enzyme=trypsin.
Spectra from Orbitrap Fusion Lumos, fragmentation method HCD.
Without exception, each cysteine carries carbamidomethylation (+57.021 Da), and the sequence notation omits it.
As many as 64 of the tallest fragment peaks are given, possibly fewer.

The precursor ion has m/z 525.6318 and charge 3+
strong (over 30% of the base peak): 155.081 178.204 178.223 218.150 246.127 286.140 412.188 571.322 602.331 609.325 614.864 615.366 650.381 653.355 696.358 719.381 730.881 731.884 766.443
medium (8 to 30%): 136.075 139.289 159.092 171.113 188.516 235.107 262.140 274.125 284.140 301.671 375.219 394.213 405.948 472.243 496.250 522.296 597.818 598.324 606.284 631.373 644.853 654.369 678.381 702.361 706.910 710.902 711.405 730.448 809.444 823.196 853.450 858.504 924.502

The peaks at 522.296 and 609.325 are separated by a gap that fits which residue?
Peak-to-peak difference 87.029; matches serine (S), residue mass 87.032.

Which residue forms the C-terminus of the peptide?
K, lysine.

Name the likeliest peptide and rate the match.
{"GPLLKQELSSFIDK": "high, 99%"}

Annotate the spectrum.
b2 at 155.081 | y2 at 262.140 | y3 at 375.219 | y4 at 522.296 | y10++ at 597.818 | y10++ iso1 at 598.324 | y5 at 609.325 | y11++ at 654.369 | y6 at 696.358 | y12++ at 710.902 | y12++ iso1 at 711.405 | b7 at 766.443 | y7 at 809.444
Probable second peptide in the scan: LGDFPWQVGIKDAK (3+), giving b2 at 171.113 | y2 at 218.150 | b3 at 286.140 | y6 at 631.373 | y7 at 730.448 | y8 at 858.504